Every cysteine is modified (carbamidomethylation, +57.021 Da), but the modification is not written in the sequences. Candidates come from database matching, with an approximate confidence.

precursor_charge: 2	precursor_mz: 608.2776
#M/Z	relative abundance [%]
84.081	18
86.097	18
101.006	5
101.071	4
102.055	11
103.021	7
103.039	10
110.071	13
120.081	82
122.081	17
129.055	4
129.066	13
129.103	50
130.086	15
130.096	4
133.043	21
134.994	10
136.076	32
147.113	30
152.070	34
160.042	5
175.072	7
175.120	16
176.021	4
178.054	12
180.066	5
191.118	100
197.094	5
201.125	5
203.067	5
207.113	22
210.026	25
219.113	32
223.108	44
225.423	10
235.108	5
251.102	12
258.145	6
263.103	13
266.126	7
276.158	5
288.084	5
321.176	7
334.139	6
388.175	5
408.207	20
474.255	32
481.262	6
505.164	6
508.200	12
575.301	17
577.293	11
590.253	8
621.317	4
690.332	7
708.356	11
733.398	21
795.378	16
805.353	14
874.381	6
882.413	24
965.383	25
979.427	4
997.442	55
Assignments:
m/z 147.113: y1+ +K
m/z 321.176: y3+ +SS
m/z 408.207: y4+ +S
m/z 621.317: y6+ +NV
m/z 708.356: y7+ +S
m/z 795.378: y8+ +S
m/z 882.413: y9+ +S
m/z 997.442: y10+ +D
m/z 219.113: b2+ +AF
m/z 334.139: b3+ +D
m/z 508.200: b5+ +SS
m/z 129.103: y1-H2O+
m/z 130.086: y1-NH3+
m/z 690.332: y7-H2O+
m/z 979.427: y10-H2O+
m/z 965.383: b10-NH3+
m/z 191.118: a2+
m/z 175.072: int(SS)
m/z 203.067: int(DS)
m/z 235.108: int(FD-CO)
m/z 263.103: int(FD)
m/z 84.081: K-NH3 immonium
m/z 120.081: F immonium
Ranked matches:
#1 AFDSSSNVSSSK, 0.99
Mods: none
Chemical formula: C49H78N14O22
Calculated monoisotopic mass: 1214.5415 Da
Mass error: -0.7 ppm
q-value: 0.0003
Observed mass: 1214.541 Da
Order not fixed by the main ion series: A1-F2, N7-V8

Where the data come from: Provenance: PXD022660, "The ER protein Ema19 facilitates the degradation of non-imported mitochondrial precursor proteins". The study's record names Chlamydomonas reinhardtii and Saccharomyces cerevisiae. The sample: material: cell lysate; medium: full medium with 2% glucose; extract: GFP-Trap co-immunoprecipitation, on-bead tryptic digest. Digest: trypsin. The measurements were made on Q Exactive HF. Fragment m/z values are singly charged equivalents where a charge could be assigned, and as recorded otherwise.